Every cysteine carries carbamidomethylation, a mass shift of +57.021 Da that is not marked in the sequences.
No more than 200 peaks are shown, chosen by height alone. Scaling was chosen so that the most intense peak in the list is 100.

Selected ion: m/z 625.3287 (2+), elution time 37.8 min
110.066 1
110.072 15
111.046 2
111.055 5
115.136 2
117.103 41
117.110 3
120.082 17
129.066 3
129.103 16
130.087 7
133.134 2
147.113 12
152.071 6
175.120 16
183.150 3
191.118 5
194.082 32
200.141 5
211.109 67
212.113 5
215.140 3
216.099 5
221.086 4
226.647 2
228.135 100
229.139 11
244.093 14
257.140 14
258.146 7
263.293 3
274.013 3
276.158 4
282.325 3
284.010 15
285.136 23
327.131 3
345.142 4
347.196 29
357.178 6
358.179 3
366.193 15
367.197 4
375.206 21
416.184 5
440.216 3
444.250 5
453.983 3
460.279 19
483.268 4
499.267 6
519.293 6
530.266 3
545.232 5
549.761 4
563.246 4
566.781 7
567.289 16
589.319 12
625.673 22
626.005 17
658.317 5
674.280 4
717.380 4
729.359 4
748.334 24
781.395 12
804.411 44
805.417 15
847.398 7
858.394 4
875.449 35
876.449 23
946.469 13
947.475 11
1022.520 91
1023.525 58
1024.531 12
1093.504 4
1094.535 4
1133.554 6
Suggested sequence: VQFASQELAEK
Probability: 50%
Runners-up: VQFASQEIAEK (prob. 50%)
Fragment assignments for the first candidate: imm(F) (120.082), y1-H2O (129.103), y1-NH3 (130.087), y1 (147.113), a2 (200.141), b2-NH3 (211.109), b2-NH3 iso1 (212.113), SQ internal (216.099), b2 (228.135), b2 iso1 (229.139), y2-H2O (258.146), y2 (276.158), SQE-H2O internal (327.131), SQE internal (345.142), y3 (347.196), b3 (375.206), y4 (460.279), y10-H2O²⁺ (566.781), y5 (589.319), y6 (717.380), y7 (804.411), y7 iso1 (805.417), y8 (875.449), y8 iso1 (876.449), y9 (1022.520), y9 iso1 (1023.525), y9 iso2 (1024.531), y10-NH3 (1133.554)

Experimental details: Species sampled: Homo sapiens. MS/MS fragmentation: HCD.